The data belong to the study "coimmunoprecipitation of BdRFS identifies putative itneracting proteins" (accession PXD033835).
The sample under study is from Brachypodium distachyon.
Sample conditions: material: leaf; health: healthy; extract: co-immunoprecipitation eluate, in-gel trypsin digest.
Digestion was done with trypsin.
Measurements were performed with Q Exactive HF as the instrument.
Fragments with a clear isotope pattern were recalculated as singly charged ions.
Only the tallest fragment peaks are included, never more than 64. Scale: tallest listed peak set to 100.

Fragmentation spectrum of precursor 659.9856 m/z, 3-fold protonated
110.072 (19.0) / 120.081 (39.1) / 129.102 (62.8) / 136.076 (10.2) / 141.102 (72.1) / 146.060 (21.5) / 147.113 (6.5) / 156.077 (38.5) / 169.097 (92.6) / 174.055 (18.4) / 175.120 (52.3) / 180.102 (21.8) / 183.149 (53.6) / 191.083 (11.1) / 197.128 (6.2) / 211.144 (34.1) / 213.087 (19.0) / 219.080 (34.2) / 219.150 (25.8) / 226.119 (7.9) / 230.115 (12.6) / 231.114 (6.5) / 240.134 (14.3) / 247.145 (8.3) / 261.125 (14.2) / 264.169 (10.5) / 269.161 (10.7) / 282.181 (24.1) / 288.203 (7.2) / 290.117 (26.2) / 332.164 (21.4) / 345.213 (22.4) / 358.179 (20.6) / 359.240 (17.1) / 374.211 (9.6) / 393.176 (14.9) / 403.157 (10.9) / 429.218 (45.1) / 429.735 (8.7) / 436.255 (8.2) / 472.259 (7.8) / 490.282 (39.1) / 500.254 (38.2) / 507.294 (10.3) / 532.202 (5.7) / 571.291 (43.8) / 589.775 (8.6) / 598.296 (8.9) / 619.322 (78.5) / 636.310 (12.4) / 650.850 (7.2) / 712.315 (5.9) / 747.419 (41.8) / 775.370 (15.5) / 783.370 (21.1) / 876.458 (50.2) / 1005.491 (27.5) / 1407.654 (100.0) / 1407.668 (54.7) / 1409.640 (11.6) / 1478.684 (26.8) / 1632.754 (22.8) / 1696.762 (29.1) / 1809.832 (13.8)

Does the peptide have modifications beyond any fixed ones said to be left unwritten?
Yes - oxidation on M4 and oxidation to kynurenine on W9.

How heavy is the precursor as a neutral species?
Neutral mass: 1976.935 Da; formula: (m/z − 1.00728) × 3.

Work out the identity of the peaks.
175.120: y1 +R
288.203: y2 +L
359.240: y3 +A
490.282: y4 +M
619.322: y5 +E
747.419: y6 +K
374.211: y6^2
876.458: y7 +E
1005.491: y8 +E
598.296: y9^2 +W[Trp->Kynurenin]
1407.654: y11 +PD
1478.684: y12 +A
775.370: y13^2 +A
1696.762: y14 +M[Oxidation]
1809.832: y15 +L
636.310: y16^3 +P
169.097: b2 +AP
282.181: b3 +L
429.218: b4 +M[Oxidation]
500.254: b5 +A
571.291: b6 +A
783.370: b8 +PD
429.735: y7-H2O^2
589.775: y9-NH3^2
264.169: b3-H2O
436.255: b5-CH4SO
507.294: b6-CH4SO
141.102: a2
472.259: a5
183.149: internal-PL-CO
191.083: internal-M[Oxidation]A-CO
211.144: internal-PL
213.087: internal-PD
219.080: internal-M[Oxidation]A
240.134: internal-AAP
261.125: internal-LM[Oxidation]
290.117: internal-M[Oxidation]AA
332.164: internal-LM[Oxidation]A
358.179: internal-PLM[Oxidation]
532.202: internal-PDW[Trp->Kynurenin]E

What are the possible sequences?
1. APLM[Oxidation]AAPDW[Trp->Kynurenin]EEKEMALR | 90%